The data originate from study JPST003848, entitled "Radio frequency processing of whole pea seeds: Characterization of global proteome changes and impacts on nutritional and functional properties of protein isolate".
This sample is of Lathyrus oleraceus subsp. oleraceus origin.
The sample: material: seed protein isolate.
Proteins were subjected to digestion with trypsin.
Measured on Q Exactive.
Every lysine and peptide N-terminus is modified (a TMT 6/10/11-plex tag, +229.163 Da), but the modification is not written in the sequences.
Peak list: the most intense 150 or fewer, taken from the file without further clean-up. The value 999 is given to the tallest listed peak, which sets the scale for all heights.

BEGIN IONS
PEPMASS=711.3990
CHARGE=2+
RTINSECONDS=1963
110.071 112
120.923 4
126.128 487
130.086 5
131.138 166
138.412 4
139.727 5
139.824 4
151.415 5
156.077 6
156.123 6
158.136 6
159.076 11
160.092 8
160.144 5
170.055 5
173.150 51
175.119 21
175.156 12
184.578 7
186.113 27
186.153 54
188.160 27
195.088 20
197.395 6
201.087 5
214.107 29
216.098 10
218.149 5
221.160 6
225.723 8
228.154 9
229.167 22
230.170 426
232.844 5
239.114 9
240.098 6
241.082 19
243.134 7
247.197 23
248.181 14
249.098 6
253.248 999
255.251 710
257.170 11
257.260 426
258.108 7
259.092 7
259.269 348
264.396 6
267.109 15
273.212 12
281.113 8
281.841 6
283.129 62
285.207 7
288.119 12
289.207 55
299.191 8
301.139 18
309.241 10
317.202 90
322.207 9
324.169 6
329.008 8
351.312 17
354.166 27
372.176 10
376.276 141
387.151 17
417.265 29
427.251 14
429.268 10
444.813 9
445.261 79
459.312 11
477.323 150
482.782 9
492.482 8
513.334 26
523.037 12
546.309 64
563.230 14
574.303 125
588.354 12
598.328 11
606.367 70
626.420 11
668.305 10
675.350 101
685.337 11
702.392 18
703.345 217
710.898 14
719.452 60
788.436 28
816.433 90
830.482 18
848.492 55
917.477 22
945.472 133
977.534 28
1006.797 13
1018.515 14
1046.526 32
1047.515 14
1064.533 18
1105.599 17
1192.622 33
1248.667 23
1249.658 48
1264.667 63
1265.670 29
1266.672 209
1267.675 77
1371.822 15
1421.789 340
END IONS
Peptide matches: {"SQEELETK": 0.99}
Mods: only the fixed ones | Explained intensity: 44% | Bond coverage: 7 of 7 | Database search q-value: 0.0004 | Taxon: Pisum sativum | Measured neutral mass: 1420.783 Da
Explained peaks:
- 126.128: reporter ion
- 230.170: intact tag
- 1421.789: prec
- 703.345: b4
- 131.138: reporter ion
- 477.323: y2
- 376.276: y1
- 945.472: b6
- 574.303: b3
- 675.350: a4
- 816.433: b5
- 317.202: b1
- 445.261: b2
- 606.367: y3
- 546.309: a3
- 719.452: y4
- 848.492: y5
- 289.207: a1
- 1046.526: b7
- 417.265: a2
- 788.436: a5
- 977.534: y6
- 354.166: int. EEL-18
- 917.477: a6
- 702.392: prec-18^2
- 830.482: y5-18
- 1105.599: y7
- 387.151: int. QEE
- 427.251: b2-18
- 588.354: y3-18
- 459.312: y2-18
- 685.337: b4-18
- 372.176: int. EEL